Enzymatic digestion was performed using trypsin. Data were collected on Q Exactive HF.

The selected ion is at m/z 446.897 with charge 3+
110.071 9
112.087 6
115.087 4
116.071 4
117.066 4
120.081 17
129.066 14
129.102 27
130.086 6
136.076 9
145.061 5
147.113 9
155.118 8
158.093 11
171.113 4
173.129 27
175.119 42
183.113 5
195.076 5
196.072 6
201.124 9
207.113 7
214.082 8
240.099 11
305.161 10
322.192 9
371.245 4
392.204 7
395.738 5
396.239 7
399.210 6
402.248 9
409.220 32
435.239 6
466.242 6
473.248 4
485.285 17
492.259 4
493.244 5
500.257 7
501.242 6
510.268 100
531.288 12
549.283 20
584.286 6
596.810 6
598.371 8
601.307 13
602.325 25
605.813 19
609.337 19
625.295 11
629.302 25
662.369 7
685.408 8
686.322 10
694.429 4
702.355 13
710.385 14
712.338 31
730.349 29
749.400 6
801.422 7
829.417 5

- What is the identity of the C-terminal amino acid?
  Arginine, symbol R.

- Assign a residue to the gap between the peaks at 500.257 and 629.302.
  The step is 129.045; glutamate (E) has residue mass 129.043 and matches it.

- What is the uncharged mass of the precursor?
  1337.669 Da, i.e. (m/z − 1.00728) × 3.

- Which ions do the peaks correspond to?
  - 112.087: imm. R-NH3
- 120.081: imm. F
- 129.066: b2
- 158.093: y1-NH3
- 173.129: internal-TV-CO
- 175.119: y1
- 183.113: internal-TV-H2O
- 201.124: internal-TV
- 305.161: y2-NH3
- 322.192: y2
- 399.210: b4
- 409.220: y3
- 492.259: y4-H2O
- 493.244: y4-NH3
- 500.257: b5
- 501.242: internal-NRTE
- 510.268: y4
- 596.810: y10-H2O++
- 601.307: a6
- 605.813: y10++
- 609.337: y5
- 629.302: b6
- 702.355: a7
- 710.385: y6
- 712.338: b7-H2O
- 730.349: b7
- 801.422: a8
- 829.417: b8

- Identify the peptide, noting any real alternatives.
  GANRTETVTSFR (secure)

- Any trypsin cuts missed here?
  Uncut after R4; total 1.

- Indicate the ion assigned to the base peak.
  m/z 510.268 corresponds to y4, i.e. the last 4 residues (TSFR), charge 1+.

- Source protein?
  DNA-dependent protein kinase catalytic subunit (PRKDC, P78527), residues 3861 to 3872.